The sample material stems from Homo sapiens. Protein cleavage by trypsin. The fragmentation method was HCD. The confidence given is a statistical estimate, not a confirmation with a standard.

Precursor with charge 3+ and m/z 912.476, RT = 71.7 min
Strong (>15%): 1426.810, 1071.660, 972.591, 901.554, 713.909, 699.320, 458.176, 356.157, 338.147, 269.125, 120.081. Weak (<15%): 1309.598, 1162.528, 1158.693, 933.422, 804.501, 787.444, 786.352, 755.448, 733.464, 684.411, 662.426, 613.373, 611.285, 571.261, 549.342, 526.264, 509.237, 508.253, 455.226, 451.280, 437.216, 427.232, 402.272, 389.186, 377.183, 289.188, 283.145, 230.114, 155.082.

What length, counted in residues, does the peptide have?
It has 25 residues.

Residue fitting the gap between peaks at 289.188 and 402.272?
The two peaks differ by 113.084; this matches leucine or isoleucine (L/I), residue mass 113.084.

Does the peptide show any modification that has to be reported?
Yes, it carries oxidation on M3.

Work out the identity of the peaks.
| m/z | ion |
|---|---|
| 289.188 | y3 |
| 402.272 | y4 |
| 549.342 | y5 |
| 662.426 | y6 |
| 733.464 | y7 |
| 804.501 | y8 |
| 901.554 | y9 |
| 451.280 | y9^2 |
| 972.591 | y10 |
| 1071.660 | y11 |
| 1158.693 | y12 |
| 1426.810 | y15 |
| 713.909 | y15^2 |
| 787.444 | y16^2 |
| 458.176 | b3 |
| 571.261 | b4 |
| 699.320 | b5 |
| 786.352 | b6 |
| 933.422 | b7 |
| 1162.528 | b9 |
| 1309.598 | b10 |
| 283.145 | a2 |
| 155.082 | internal-PG |
| 230.114 | internal-TQ |
| 269.125 | internal-PGN |
| 356.157 | internal-PGNS |
| 377.183 | internal-FTQ |
| 389.186 | internal-M(+15.99)IQ |
| 455.226 | internal-PGNSV |
| 526.264 | internal-PGNSVA |
| 613.373 | internal-PAALFL |
| 120.081 | immonium F |

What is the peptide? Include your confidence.
FYM(+15.99)IQSFTQFPGNSVAPAALFLAAK (almost certain, 99%)

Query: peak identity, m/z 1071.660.
m/z 1071.660, ion y11, the last 11 residues (VAPAALFLAAK), charge 1+.

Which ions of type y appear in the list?
y3, y4, y5, y6, y7, y8, y9, y10, y11, y12, y15 and y16.

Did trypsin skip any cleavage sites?
No missed cleavages.